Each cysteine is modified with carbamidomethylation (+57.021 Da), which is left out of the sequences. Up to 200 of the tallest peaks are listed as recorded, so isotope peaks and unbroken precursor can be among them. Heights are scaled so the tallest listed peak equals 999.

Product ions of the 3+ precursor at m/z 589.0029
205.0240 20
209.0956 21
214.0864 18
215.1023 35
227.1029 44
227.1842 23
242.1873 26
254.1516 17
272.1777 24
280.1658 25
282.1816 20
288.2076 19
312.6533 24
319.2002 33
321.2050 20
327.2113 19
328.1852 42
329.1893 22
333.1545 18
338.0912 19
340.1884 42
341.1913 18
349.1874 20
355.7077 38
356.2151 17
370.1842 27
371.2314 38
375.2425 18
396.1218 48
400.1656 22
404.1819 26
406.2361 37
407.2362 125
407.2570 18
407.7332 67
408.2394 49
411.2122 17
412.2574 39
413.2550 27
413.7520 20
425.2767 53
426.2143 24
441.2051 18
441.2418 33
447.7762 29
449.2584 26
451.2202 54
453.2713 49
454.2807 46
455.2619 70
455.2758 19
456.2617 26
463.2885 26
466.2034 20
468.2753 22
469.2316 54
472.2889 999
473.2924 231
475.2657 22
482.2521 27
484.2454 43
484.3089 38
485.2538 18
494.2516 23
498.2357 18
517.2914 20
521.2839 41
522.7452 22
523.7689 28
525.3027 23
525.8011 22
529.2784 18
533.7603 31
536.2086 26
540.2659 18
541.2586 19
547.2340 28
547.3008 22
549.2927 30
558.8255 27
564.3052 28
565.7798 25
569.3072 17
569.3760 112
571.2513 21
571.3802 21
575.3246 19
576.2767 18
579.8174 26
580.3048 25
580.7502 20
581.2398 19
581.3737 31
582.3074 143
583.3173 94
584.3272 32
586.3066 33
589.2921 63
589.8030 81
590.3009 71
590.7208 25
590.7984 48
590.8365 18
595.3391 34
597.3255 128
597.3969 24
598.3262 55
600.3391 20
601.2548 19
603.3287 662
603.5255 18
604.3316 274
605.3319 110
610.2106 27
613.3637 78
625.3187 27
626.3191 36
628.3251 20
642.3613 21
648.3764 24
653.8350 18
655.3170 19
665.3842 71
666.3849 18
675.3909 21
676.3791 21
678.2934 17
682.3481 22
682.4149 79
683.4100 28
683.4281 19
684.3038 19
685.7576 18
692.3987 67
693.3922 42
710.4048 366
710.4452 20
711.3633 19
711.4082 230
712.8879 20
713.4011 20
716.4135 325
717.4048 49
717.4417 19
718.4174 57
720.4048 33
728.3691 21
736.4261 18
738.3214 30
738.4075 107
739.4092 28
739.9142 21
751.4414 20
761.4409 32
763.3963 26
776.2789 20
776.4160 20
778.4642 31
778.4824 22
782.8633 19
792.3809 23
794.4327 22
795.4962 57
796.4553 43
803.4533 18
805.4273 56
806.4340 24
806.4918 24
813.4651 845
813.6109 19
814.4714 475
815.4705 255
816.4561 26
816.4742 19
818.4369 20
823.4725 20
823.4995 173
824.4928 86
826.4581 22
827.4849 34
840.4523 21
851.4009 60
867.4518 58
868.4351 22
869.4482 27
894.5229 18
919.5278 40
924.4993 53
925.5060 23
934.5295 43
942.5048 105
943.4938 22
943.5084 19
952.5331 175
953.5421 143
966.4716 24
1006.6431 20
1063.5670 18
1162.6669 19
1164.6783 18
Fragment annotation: [(288.2076, "y2 +IR"), (472.2889, "y4 +PS"), (603.3287, "y5 +M"), (716.4135, "y6 +L"), (813.4651, "y7 +P"), (407.2362, "y7²⁺"), (942.5048, "y8 +E"), (826.4581, "y14²⁺"), (242.1873, "b2 +LK"), (371.2314, "b3 +E"), (468.2753, "b4 +P"), (597.3255, "b5 +E"), (710.4048, "b6 +L"), (355.7077, "b6²⁺"), (823.4995, "b7 +L"), (952.5331, "b8 +E"), (525.3027, "b9²⁺ +P"), (1162.6669, "b10 +L"), (454.2807, "y4-H2O"), (455.2619, "y4-NH3"), (586.3066, "y5-NH3"), (924.4993, "y8-H2O"), (580.3048, "b5-NH3"), (692.3987, "b6-H2O"), (693.3922, "b6-NH3"), (934.5295, "b8-H2O"), (682.4149, "a6"), (795.4962, "a7"), (227.1029, "internal EP"), (340.1884, "internal PEL"), (453.2713, "internal PELL"), (469.2316, "internal EPEL"), (341.1913, "internal PEL+i"), (456.2617, "y4-NH3+i"), (473.2924, "y4+i"), (525.8011, "b9²⁺+i"), (598.3262, "b5+i"), (604.3316, "y5+i"), (605.3319, "y5+2i"), (711.4082, "b6+i"), (814.4714, "y7+i"), (815.4705, "y7+2i"), (816.4742, "y7+3i"), (925.5060, "y8-H2O+i"), (943.5084, "y8+i"), (953.5421, "b8+i")]
Rank 1: LKEPELLEPLMPSIR
Probability correct: 99%
Modifications: none
Calculated mass: 1763.9855 Da
Mass error: +0.8 ppm
Share of listed intensity explained: 59%
Bonds covered: 12 of 14

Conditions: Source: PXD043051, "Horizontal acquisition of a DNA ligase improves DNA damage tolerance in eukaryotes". Sample organism: Adineta vaga. The sample: material: whole animal soluble protein extract. The protein sample was treated with trypsin for digestion. Instrument = timsTOF Pro.